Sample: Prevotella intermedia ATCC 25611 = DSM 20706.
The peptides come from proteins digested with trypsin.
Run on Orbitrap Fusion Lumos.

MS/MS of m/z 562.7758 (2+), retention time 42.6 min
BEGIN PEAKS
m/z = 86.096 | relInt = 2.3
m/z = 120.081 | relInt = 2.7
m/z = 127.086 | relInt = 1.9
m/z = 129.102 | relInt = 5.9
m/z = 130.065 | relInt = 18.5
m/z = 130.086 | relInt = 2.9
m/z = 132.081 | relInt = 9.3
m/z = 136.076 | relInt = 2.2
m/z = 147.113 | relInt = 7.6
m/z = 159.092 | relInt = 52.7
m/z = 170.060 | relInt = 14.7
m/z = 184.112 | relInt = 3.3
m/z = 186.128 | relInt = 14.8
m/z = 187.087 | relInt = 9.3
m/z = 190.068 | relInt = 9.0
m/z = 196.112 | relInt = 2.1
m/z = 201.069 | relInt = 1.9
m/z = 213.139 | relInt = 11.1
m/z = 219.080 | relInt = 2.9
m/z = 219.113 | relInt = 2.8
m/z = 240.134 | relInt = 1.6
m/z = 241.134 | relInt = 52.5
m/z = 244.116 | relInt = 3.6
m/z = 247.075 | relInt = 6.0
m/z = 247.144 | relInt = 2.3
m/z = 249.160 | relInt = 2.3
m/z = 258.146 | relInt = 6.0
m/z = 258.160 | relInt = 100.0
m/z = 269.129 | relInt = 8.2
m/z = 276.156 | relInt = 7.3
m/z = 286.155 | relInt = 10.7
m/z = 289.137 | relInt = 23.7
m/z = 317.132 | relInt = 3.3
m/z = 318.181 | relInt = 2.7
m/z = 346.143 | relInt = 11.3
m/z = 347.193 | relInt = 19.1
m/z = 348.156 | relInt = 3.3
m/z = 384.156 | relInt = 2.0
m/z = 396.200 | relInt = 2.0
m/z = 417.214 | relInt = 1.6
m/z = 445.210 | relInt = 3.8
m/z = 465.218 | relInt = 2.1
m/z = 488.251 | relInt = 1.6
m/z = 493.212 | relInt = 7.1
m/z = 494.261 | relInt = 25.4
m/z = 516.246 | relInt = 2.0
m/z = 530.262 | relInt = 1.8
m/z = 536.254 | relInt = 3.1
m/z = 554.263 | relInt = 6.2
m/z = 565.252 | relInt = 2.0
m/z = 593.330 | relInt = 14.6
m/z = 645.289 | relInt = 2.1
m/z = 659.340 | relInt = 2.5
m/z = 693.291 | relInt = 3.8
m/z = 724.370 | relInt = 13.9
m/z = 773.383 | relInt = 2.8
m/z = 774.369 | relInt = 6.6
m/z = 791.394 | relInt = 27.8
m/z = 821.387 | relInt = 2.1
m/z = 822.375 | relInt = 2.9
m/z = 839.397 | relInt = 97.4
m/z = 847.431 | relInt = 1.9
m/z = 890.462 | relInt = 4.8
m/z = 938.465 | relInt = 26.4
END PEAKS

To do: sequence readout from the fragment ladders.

Precursor m/z 562.7758 at 2+ works out to 1123.537 Da neutral mass.

Reading the y ions from the C-terminus, with water plus a proton (19.018) as the start:
y1 147.113: +128.095 = K
y2 276.156: +129.043 = E
y3 347.193: +71.037 = A
y4 494.261: +147.068 = F
y5 593.330: +99.069 = V
y6 724.370: +131.040 = M
y7 839.397: +115.027 = D
y8 938.465: +99.068 = V
Subtracting the last y ion from MH+: 186.08 = W

With a calculated mass of 1123.537 Da, WVDMVFAEK is the matched peptide.

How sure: very strong
Marked peaks: 147.113 y1+, 276.156 y2+, 347.193 y3+, 494.261 y4+, 593.330 y5+, 724.370 y6+, 839.397 y7+, 938.465 y8+, 286.155 b2+, 129.102 y1-H2O+, 130.086 y1-NH3+, 258.146 y2-H2O+, 821.387 y7-H2O+, 822.375 y7-NH3+, 258.160 a2+, 554.263 precursor-NH3++, 219.080 internal DM-CO, 219.113 internal FA, 247.075 internal DM, 247.144 internal VF, 318.181 internal VFA, 346.143 internal VDM, 348.156 internal FAE, 445.210 internal VDMV, 493.212 internal DMVF, 120.081 F immonium, 159.092 W immonium